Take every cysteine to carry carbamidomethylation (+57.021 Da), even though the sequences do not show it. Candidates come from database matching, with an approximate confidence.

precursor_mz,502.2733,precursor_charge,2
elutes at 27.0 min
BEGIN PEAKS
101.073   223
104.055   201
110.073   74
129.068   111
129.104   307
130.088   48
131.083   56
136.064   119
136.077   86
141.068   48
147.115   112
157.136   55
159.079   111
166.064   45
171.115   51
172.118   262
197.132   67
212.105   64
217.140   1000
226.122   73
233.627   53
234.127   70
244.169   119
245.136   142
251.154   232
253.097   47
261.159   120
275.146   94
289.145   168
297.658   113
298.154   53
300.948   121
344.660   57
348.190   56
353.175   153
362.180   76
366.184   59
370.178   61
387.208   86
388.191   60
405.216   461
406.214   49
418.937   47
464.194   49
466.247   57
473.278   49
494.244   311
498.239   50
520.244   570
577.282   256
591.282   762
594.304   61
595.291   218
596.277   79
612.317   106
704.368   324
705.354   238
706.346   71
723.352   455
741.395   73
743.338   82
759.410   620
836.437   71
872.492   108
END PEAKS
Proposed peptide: MIGTQTQPK (very high)
Modifications: none
Chemical formula: C42H74N12O14S
Calculated monoisotopic mass: 1002.5168 Da
Mass error: +15.2 ppm
Species: Brochothrix thermosphacta
Precursor neutral mass: 1002.532 Da
Fragment ions: y1 +K at 147.115 | y2 +P at 244.169 | y4 +TQ at 473.278 | y7 +GTQ at 759.410 | y8 +I at 872.492 | b2 +MI at 245.136 | y1-H2O at 129.104 | y1-NH3 at 130.088 | y7-H2O at 741.395 | a2 at 217.140 | immonium Q at 101.073 | immonium M at 104.055

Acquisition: Sample details: material: bacterial cells; medium: meat simulation medium; time: exponential growth phase. Digested with trypsin. Instrument = Q Exactive HF-X; fragmentation = HCD.